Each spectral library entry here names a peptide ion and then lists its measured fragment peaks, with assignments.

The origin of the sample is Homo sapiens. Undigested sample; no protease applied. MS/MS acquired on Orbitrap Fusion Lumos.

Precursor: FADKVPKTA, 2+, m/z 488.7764
104.070 24
120.081 41 imm F
129.102 14
132.101 2
136.075 2
143.081 1
157.133 2
166.053 2
167.117 1
170.080 1
173.092 6 y2-H2O
182.567 1
183.207 1
185.092 1
185.128 2
188.091 1
191.102 21 y2
191.118 23 a2
199.108 1
207.113 1
208.695 1
219.112 13 b2
226.118 4
226.155 24 internal PK
244.128 8 internal DK
263.105 13
271.271 1
311.164 3
313.687 1
316.988 6
319.197 2 y3
322.209 1 y6++
325.223 2 internal KVP
327.201 2 internal PKT
334.139 5 b3
336.871 1
344.181 2
344.203 2
370.718 2 y7-H2O++
386.210 2
393.729 2 b7++
397.194 5
398.239 6 y4-H2O
406.237 2 y8-H2O++
413.232 12
415.746 1
416.249 35 y4
432.714 6
441.233 8
444.754 2
450.207 2
450.920 2
453.258 2
462.234 11 b4
470.259 100
479.233 2
480.277 1
503.238 2
515.318 6 y5
533.308 3 a5
543.292 9 b5-H2O
561.302 36 b5
602.309 2
612.315 2
643.411 2 y6
651.394 3
669.391 3
687.397 3
688.375 2
715.392 10
740.427 3 y7-H2O
745.273 2
758.441 24 y7
772.355 2
793.382 6
829.474 13 y8
835.414 2
851.475 10
874.495 4
887.493 21 b8
958.533 12
976.542 30 precursor
983.544 2
Confidence: 99%

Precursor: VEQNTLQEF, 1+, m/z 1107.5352
101.071 36 imm Q
120.081 19 imm F
129.102 15
136.076 24
138.055 18
149.049 14
166.086 35 y1
171.076 30
187.144 25
197.128 13
198.087 42
201.123 55 a2
215.139 23
216.097 66
225.098 18
226.082 39
227.102 14
228.134 12
229.118 84 b2
240.097 58
241.082 22
242.149 64
243.108 72
244.092 39
258.108 100
277.118 32 y2-H2O
283.176 14
284.160 28
286.103 51
296.196 13
297.180 21
299.134 14
301.186 12
304.113 80
308.135 28
309.118 38
311.170 36
312.155 31
326.146 82
327.129 87
329.181 49 a3
337.113 16
339.166 12
340.150 14
343.197 24
344.155 61
354.140 24
355.123 14
357.176 93 b3
371.192 19
372.151 23
394.207 36
395.192 40
405.176 90 y3-H2O
411.233 12
412.219 29
417.199 13
420.149 20
422.202 31
423.186 26 y3
425.238 32
426.198 17
437.177 96
438.162 21
439.228 37
440.213 62
454.192 20 b4-NH3
455.187 74
457.240 31
471.220 26 b4
473.197 21
505.240 18
506.225 13
521.263 16
523.250 27
524.235 13
527.245 18
537.229 22
539.282 17
540.271 14
541.260 20
550.261 34
551.246 21
554.255 63 b5-H2O
555.239 24 b5-NH3
568.269 44
569.256 24
572.266 50 b5
586.283 17
622.318 34
623.306 17
640.329 19
652.307 13
667.341 40 b6-H2O
668.326 24 b6-NH3
679.303 23
685.352 20 b6
696.329 12
844.382 12
861.408 13 y7-H2O
Confidence: 99%

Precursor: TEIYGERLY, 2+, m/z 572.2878
120.081 3
129.102 3
136.075 5 imm Y
140.070 2
165.054 1
166.086 3
168.065 2
182.081 4 y1
185.092 3
189.086 3
199.180 1
201.123 2
203.102 25 a2
213.086 2 b2-H2O
217.081 2
231.097 55 b2
249.159 5
277.154 2 y2-H2O
310.175 3
326.170 1 b3-H2O
344.180 11 b3
385.134 2
451.264 3 y3
456.208 1
506.234 1 internal YGER
563.282 2 precursor-H2O++
580.309 3 y4
612.294 2
619.318 2 y5-H2O
637.329 45 y5
641.332 4
699.414 1
732.403 1
739.371 1
761.292 1
800.392 100 y6
849.408 4 b7
864.279 1
883.448 1
912.450 1
913.475 79 y7
917.471 1
926.369 2
957.499 1
962.490 3 b8
977.369 3
1024.504 1 y8-H2O
1042.523 3 y8
1070.592 10
1082.592 3
1143.594 6
Confidence: 99%

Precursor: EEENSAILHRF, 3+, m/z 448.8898
102.055 12 a1
110.071 2 imm H
120.081 3 imm F
129.066 6
129.102 4
130.050 5
141.066 3 internal SA-H2O
157.060 2
157.133 4 internal AI-CO
159.076 3 internal SA
167.082 8
185.128 2 internal AI
195.076 22
197.128 3
213.087 21
223.071 4
226.081 5 internal EN-H2O
229.154 12
230.126 5 y3++
231.097 11 a2
241.081 32 b2-H2O
244.092 4 internal EN
259.092 5 b2
261.155 3
272.160 2 internal SAI
273.119 5 internal NSA
277.140 2
291.931 2
294.166 2 internal HR
295.103 4
312.178 2
313.114 7 internal ENS-H2O
322.187 8 y2
328.211 2
331.123 2 internal ENS
339.128 4
351.697 2
352.113 3
361.200 2
366.138 5
367.123 2
384.150 8
385.134 2
388.192 3
402.160 3 internal ENSA
403.156 6
404.872 4
407.214 2
413.738 2
425.259 3
431.205 2
442.221 2 y3-NH3
444.736 5
451.737 7
459.245 56 y3
470.259 4 y8-H2O++
490.239 6
500.252 7
509.257 9
525.778 2
526.768 4
535.282 6
535.775 9
544.777 34
572.329 100 y4
581.786 5
584.855 3
590.798 3
591.289 2
597.261 2
600.293 3
608.810 2
609.299 7
614.295 2
620.312 2
649.311 3
667.324 3
685.413 56 y5
726.301 3
756.449 26 y6
843.479 39 y7
922.485 7
940.497 14 y8-NH3
957.507 20
968.491 3
970.533 4
987.483 4
1042.618 4
1051.525 15
1068.554 25 y9-H2O
1086.565 16 y9
1097.534 6
1100.566 12
1157.646 6
1197.600 6 y10-H2O
1214.649 3
1272.675 8
1273.587 7
1325.682 18
2273.656 4
Confidence: 99%

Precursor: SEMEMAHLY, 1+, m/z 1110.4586
104.053 6 imm M
110.071 77 imm H
152.081 4
181.108 12
189.086 5 a2
192.076 9
209.103 44
217.082 31 b2
223.155 49
243.079 4
251.150 94
261.090 38
269.160 6
295.164 8 y2
301.931 4
303.101 4
309.118 5
312.148 4
322.186 31 internal AHL
327.569 4
330.112 7
332.127 6 internal EMA
340.143 30 internal MAH
348.121 27 b3
350.183 4
353.127 4
372.120 4 internal EME-H2O
385.398 4
386.139 4
390.132 8 internal EME
390.360 4
391.627 4
392.129 20 internal MEM
401.148 5
404.595 4
408.485 4
414.132 4
418.124 5
419.161 5
423.180 5
432.223 71 y3
438.157 6
440.158 6
441.139 5
441.192 9
445.482 4
446.616 4
449.169 10 a4
451.230 4
456.171 7
459.152 16 b4-H2O
463.167 11 internal MEMA
468.222 4
469.184 7 internal EMAH
477.163 52 b4
503.180 15
503.260 11 y4
515.179 4
521.175 5 internal EMEM
530.191 12
532.207 18
548.199 23
550.198 6
569.201 9
572.231 10
580.205 5 a5
582.270 6
585.580 4
586.217 5
590.192 12 b5-H2O
590.576 5
600.226 6
603.243 18
608.203 24 b5
634.222 8
634.303 7 y5
644.930 5
661.227 21 b6-H2O
676.091 5
679.242 37 b6
700.243 16
713.312 6
729.270 6
743.279 5
770.295 6
771.279 29
780.284 5
788.305 100 a7
791.597 5
798.290 17 b7-H2O
816.299 85 b7
869.421 5
901.388 17 a8
929.381 27 b8
975.503 6
1059.802 5
1065.908 6
1073.250 6
1075.543 6
1088.008 7
Confidence: 99%

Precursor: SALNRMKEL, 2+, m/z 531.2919
110.071 1
120.080 3
129.102 5
131.081 15 a2
132.101 4 y1
136.075 1
143.118 1
159.076 12 b2
197.128 4
227.138 1
243.133 19 y2-H2O
366.704 2
377.700 1
386.708 3 y6-H2O++
389.239 1 y3
395.713 1 y6++
415.689 5
422.228 4
431.200 1
451.746 6
452.998 1
457.237 2
465.708 2
508.288 2
521.763 1
542.303 7 b5
643.368 10
645.347 2 a6
659.326 4
673.343 10 b6
676.379 3 y5
690.367 9
693.311 2
754.403 2
772.415 8 y6-H2O
773.405 4
778.304 1
790.421 29 y6
801.439 42 b7
802.373 2
885.495 1 y7-H2O
892.348 1
903.506 53 y7
912.471 14 b8-H2O
930.483 60 b8
948.490 24
962.556 4
974.540 8 y8
1043.565 12
1061.574 100 precursor
Confidence: 99%